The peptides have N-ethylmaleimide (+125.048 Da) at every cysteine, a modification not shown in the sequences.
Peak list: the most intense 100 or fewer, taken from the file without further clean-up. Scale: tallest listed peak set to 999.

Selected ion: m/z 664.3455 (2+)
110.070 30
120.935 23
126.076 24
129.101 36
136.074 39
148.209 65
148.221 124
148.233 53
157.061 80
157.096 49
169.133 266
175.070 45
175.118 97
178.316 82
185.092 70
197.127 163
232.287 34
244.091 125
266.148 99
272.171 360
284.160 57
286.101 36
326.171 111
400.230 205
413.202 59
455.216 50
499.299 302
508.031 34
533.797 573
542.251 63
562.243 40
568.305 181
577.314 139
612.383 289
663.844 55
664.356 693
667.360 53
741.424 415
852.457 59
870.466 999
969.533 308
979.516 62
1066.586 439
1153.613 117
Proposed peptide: SSSPVEEIVQPR
How sure: firm, 99%
Other candidates: none
Modifications: none
Formula: C56H94N16O21
Calculated monoisotopic mass: 1326.6779 Da
Bond coverage: 10 of 11
Protein's organism: Rhodotorula toruloides
Precursor neutral mass: 1326.676 Da
Labelled peaks: y1 +R 175.118, y2 +P 272.171, y3 +Q 400.230, y4 +V 499.299, y5 +I 612.383, y6 +E 741.424, y7 +E 870.466, y8 +V 969.533, y9 +P 1066.586, y9²⁺ 533.797, y10 +S 1153.613, y10²⁺ 577.314, b2 +SS 175.070, y7-H2O 852.457, y10-H2O²⁺ 568.305, b2-H2O 157.061, b3-H2O 244.091, internal-SP-CO 157.096, internal-PV-CO 169.133, internal-SP 185.092, internal-PV 197.127, internal-SPV-H2O 266.148, internal-SPV 284.160, internal-PVE 326.171, internal-SPVE 413.202, internal-PVEE 455.216

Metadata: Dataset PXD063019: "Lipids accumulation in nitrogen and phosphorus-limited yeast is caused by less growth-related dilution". Organisms in this study: Yarrowia lipolytica and Rhodotorula toruloides. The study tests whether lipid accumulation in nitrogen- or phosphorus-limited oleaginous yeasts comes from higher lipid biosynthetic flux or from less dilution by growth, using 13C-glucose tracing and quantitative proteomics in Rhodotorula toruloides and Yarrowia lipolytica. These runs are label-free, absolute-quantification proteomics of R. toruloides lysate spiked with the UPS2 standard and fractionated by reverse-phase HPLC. Conditions of this sample: strain: IFO0880; material: cells; method: label-free data-dependent acquisition, Orbitrap Fusion Lumos. Digested with trypsin. Which fragmentation method? HCD.